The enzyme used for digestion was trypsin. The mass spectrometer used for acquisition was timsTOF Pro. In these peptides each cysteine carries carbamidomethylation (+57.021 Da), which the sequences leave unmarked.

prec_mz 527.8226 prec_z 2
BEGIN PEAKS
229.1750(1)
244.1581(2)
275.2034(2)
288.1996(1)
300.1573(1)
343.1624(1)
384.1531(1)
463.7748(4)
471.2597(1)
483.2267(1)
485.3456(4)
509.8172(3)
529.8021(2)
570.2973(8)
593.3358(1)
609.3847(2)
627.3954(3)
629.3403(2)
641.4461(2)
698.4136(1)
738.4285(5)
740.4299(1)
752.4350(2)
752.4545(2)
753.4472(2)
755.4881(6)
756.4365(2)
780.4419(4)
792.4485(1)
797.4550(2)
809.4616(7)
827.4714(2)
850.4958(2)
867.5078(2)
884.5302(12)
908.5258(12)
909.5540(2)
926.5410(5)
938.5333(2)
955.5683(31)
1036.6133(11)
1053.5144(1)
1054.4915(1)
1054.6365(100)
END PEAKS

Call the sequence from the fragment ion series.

Precursor at m/z 527.8226 and 2+, hence neutral mass 1053.631 Da.

y ladder from the C-terminus, baseline water + proton = 19.018:
y2 275.2034: +256.1856 = a mass that would fit K + K
y4 485.3456: +210.1422 = a gap consistent with L/I + P
y5 641.4461: +156.1005 = R
y6 755.4881: +114.0420 = N
y7 884.5302: +129.0421 = E
y8 955.5683: +71.0381 = A
Step from the final y ion to the whole peptide (MH+): 99.07 = V

b ladder (N-terminus first), start = proton (1.007):
b? 300.1573: +299.1500 = a gap consistent with L/I + W
b? 570.2973: +270.1400 = a gap consistent with N + R
b? 780.4419: +210.1446 = a gap consistent with L/I + P
b? 908.5258: +128.0839 = K
(MH+ - H2O) less the final b ion: 128.10 = K

These steps get as far as VAENR[210.1446 Da]KK, leaving the gaps open.

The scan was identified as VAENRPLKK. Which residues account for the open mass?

- PL: calculated 210.137, observed 210.1446
The whole peptide comes to 1053.629 Da, against 1053.631 measured.

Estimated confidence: 99%
Interpreted peaks: y2 275.20, b3 300.16, y4 485.35, b5 570.30, y5 641.45, y6 755.49, b7 780.44, y7-NH3 867.51, y7 884.53, b8 908.53, y8-NH3 938.53, y8 955.57, parent 1054.64